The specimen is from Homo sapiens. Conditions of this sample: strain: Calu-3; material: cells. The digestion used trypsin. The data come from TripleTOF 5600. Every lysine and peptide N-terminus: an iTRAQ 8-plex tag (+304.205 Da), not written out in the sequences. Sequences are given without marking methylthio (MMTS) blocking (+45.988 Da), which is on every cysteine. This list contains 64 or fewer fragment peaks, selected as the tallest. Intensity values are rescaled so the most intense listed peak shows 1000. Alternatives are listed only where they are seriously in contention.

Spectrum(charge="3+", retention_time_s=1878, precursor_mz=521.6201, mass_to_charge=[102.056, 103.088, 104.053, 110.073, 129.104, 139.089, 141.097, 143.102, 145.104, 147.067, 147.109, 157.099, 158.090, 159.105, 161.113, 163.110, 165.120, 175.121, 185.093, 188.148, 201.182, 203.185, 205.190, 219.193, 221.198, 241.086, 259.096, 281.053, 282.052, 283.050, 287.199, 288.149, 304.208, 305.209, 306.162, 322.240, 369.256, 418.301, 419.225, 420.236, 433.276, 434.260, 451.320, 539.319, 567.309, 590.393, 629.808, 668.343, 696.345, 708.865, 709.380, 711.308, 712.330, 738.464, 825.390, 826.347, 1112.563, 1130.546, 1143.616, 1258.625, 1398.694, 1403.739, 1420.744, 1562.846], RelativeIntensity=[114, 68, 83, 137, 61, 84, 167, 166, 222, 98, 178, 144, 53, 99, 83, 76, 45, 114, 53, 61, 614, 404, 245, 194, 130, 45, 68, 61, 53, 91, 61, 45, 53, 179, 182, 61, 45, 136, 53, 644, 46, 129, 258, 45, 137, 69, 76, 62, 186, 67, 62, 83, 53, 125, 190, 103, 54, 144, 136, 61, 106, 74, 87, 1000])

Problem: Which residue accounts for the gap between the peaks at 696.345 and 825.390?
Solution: Gap 129.045: glutamate (E), residue mass 129.043.

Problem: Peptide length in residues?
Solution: Its length is 7 residues.

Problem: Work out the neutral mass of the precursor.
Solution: 1561.838 Da, obtained as 3 × (m/z − 1.00728).

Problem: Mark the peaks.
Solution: 451.320 y1; 304.208 y2^2; 738.464 y3; 434.260 y4^2; 1143.616 y6; 420.236 b1; 567.309 b2; 696.345 b3; 825.390 b4; 590.393 y2-NH3; 539.319 a2; 668.343 a3; 1562.846 precursor; 102.056 Imm-E; 104.053 Imm-M

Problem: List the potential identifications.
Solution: DFEEMRK
Est. probability: 0.99

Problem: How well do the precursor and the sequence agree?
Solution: The calculated value is m/z 521.6201, and the resulting error is +0.1 ppm.